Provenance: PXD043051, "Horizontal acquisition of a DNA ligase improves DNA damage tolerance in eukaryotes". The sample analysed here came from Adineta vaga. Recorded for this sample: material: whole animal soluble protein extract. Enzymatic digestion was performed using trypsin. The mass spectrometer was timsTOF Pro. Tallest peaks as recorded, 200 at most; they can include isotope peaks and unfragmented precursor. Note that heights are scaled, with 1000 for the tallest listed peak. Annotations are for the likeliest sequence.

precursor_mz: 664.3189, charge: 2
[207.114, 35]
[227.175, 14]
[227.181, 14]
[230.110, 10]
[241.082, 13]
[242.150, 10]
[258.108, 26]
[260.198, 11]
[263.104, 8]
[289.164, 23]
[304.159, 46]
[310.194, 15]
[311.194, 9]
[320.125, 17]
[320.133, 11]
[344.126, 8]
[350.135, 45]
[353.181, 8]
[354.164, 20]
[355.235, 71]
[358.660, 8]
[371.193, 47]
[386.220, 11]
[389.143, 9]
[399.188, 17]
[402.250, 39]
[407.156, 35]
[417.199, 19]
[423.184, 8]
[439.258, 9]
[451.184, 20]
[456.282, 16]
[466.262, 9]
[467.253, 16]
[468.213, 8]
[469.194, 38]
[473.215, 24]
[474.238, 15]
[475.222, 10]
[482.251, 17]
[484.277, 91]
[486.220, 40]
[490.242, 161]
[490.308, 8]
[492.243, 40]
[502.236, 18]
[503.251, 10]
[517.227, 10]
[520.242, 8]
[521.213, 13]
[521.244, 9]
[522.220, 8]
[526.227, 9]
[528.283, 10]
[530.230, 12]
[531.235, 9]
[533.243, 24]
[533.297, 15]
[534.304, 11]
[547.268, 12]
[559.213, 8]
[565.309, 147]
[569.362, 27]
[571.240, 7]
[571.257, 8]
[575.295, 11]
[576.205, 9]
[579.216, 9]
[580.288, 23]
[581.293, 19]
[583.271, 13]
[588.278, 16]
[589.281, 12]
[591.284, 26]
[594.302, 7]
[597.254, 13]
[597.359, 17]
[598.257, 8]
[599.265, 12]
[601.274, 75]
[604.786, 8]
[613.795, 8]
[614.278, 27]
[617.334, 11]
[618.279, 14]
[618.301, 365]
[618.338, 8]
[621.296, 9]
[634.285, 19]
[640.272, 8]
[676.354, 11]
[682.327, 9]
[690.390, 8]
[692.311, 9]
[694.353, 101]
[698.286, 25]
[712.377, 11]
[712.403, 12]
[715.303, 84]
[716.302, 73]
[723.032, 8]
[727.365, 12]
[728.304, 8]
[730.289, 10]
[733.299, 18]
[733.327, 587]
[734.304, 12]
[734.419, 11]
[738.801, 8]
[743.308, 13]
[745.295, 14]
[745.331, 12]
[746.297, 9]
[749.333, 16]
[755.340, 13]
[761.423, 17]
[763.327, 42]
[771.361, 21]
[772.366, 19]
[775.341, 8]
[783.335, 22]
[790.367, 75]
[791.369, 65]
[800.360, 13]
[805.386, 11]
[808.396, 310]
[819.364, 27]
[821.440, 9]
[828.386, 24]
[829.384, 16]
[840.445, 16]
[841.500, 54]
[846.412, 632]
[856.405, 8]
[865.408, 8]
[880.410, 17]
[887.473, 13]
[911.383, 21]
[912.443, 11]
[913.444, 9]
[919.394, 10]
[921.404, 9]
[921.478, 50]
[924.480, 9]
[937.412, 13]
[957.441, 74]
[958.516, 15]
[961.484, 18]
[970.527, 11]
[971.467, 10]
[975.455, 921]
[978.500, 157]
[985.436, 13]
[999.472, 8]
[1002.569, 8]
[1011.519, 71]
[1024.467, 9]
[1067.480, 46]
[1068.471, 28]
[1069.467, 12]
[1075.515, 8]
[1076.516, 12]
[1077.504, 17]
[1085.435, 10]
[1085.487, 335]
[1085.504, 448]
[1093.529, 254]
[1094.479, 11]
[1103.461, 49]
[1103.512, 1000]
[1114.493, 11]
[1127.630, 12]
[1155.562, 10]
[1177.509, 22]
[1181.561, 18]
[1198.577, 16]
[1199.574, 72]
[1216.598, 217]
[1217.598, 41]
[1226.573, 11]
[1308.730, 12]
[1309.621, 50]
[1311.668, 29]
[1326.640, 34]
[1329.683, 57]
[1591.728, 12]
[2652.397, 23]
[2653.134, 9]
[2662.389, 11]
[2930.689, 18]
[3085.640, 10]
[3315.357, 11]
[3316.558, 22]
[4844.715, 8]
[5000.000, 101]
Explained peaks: y2 +NR 289.164, y3 +L 402.250, y4 +Y 565.309, y5 +E 694.353, y6 +N 808.396, y7 +L 921.478, y8 +G 978.500, y9 +D 1093.529, y9++ 547.268, b3 +SFD 350.135, b4 +G 407.156, b5 +L 520.242, b6 +N 634.285, b7 +E 763.327, y8-NH3 961.484, y9-H2O 1075.515, b4-H2O 389.143, b5-H2O 502.236, a2 207.114, a5 492.243
Putative peptide: SFDGLNEYLNR [secure]
Formula: C58H86N16O20
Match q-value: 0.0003
Measured neutral mass: 1326.623 Da
Order taken from the database: S1-F2, N10-R11